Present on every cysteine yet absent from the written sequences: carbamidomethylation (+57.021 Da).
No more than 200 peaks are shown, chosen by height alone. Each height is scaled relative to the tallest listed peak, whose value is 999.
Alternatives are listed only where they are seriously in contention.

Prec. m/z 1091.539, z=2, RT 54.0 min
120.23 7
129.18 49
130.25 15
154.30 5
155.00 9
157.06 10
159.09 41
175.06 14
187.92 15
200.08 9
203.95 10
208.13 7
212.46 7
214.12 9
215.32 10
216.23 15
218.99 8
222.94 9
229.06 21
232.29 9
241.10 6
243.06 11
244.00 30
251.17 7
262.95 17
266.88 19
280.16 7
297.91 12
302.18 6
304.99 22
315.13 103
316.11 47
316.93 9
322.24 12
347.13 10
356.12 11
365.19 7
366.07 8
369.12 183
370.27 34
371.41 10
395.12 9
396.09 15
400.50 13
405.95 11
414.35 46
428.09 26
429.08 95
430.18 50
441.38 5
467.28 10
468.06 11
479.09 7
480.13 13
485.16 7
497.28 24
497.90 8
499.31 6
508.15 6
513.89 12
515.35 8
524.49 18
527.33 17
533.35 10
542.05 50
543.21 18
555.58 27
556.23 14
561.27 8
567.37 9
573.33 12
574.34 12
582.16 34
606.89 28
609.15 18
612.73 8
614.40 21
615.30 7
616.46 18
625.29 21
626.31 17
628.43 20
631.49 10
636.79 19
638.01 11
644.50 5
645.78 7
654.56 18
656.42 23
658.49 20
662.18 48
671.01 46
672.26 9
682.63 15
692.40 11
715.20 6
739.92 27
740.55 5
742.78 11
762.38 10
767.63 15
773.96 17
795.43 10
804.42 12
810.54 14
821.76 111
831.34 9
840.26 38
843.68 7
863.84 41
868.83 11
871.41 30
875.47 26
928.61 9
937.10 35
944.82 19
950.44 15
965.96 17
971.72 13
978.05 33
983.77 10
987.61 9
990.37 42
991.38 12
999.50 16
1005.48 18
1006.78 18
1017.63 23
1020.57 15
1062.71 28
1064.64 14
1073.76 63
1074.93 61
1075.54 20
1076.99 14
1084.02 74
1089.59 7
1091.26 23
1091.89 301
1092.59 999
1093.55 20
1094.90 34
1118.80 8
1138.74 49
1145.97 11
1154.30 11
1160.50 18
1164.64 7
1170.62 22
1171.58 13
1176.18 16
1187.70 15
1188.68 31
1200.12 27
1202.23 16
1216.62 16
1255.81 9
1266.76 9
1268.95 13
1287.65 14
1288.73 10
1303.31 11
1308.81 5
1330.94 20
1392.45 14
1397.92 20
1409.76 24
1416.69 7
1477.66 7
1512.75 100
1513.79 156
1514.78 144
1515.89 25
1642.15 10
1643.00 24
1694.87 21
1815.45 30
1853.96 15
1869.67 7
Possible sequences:
- WQNIKPQVDEIEFADGHR (99%)
Formula: C97H144N28O30 | Calculated monoisotopic mass: 2181.0603 Da | Share of listed intensity explained: 15% | Bond coverage: 10 of 17 | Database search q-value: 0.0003 | Protein: Adenosylhomocysteinase (ahcY, A9VYP7) | Organism: Methylorubrum extorquens | Residues the ladder does not order: W1-Q2, P6-Q7, E10-I11, E12-D15, G16-H17
Annotation:
369.12	y3
315.13	b2
1512.75	y13
429.08	b3
1073.76	y9
542.05	b4
370.27	y3+i
1188.68	y10
543.21	b4+i
1853.96	b16-NH3
175.06	y1
1287.65	y11
157.06	y1-H2O
1288.73	y11+i
831.34	y7
120.23	Imm-F

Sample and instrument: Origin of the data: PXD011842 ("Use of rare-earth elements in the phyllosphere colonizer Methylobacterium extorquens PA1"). The biological material was derived from Methylorubrum extorquens PA1. Conditions of this sample: strain: PA1; material: bacterial cells. The enzyme used for digestion was trypsin. Note that the data were acquired on Orbitrap Fusion with HCD fragmentation. Fragment masses are of low resolution, good to about 0.5 m/z.